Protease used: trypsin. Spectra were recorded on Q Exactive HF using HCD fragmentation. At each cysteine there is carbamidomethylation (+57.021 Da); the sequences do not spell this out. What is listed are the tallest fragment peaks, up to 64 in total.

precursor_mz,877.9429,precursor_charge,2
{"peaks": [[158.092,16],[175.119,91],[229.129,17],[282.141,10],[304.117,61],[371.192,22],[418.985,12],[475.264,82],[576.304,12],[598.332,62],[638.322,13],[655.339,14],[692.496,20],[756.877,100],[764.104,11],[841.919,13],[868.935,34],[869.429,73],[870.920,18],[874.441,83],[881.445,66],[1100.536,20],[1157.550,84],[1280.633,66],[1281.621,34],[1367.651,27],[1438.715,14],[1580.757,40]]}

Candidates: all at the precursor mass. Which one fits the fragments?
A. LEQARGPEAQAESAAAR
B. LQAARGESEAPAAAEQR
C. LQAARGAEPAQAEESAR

LEQARGPEAQAESAAAR (A).

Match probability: 0.99
Annotation: 158.09 (y(1)-NH3+); 175.12 (y(1)+); 229.13 (y(2)-NH3+); 371.19 (b(3)+); 475.26 (y(5)+); 576.30 (b(11)++); 598.33 (b(5)+); 638.32 (b(6)-NH3+); 655.34 (b(6)+); 756.88 (y(15)++); 868.94 (precursor-H2O++); 869.43 (precursor-NH3++); 874.44 (y(9)+); 881.45 (b(8)+); 1100.54 (y(11)+); 1157.55 (y(12)+); 1280.63 (b(12)+); 1367.65 (b(13)+); 1438.72 (b(14)+); 1580.76 (b(16)+)